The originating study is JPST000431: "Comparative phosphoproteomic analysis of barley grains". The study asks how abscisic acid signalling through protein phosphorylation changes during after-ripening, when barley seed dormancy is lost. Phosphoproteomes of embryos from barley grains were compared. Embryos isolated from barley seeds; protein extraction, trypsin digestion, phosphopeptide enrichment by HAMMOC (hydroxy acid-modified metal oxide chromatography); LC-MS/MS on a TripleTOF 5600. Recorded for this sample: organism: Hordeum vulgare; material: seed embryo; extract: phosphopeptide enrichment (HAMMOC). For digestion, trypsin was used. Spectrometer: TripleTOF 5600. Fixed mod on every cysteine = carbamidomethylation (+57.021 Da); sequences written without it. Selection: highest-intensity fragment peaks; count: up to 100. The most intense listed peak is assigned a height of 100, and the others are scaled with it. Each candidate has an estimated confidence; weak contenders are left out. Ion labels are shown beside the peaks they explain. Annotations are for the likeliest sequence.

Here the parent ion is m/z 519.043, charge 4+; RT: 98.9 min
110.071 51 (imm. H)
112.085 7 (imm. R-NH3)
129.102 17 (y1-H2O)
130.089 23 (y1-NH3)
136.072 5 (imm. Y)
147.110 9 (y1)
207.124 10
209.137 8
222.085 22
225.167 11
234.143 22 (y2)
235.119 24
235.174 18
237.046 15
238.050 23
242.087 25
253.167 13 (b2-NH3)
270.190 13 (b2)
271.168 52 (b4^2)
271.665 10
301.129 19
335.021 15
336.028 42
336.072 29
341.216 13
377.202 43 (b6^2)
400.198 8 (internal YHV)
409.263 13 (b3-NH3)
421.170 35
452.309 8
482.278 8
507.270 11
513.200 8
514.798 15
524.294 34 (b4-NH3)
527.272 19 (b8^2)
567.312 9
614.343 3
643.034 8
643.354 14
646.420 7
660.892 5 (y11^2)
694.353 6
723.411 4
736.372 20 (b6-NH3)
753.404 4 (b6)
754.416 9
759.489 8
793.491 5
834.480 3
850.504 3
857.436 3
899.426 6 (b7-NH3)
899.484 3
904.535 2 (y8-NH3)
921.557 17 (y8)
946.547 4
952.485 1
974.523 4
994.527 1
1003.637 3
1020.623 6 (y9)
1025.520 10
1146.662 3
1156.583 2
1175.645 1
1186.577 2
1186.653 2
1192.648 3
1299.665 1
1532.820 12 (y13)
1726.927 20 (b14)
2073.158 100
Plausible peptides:
1. RIRDPDYHVALRPHLSK - 90%
PTMs: none; Monoisotopic mass: 2072.1392 Da; Matched intensity: 41%; Bond coverage: 8 of 16; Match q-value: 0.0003; Observed mass: 2072.143 Da; Residues whose order the peaks leave open: R1-I2, R3-D4, P5-D6, Y7-H8, A10-H14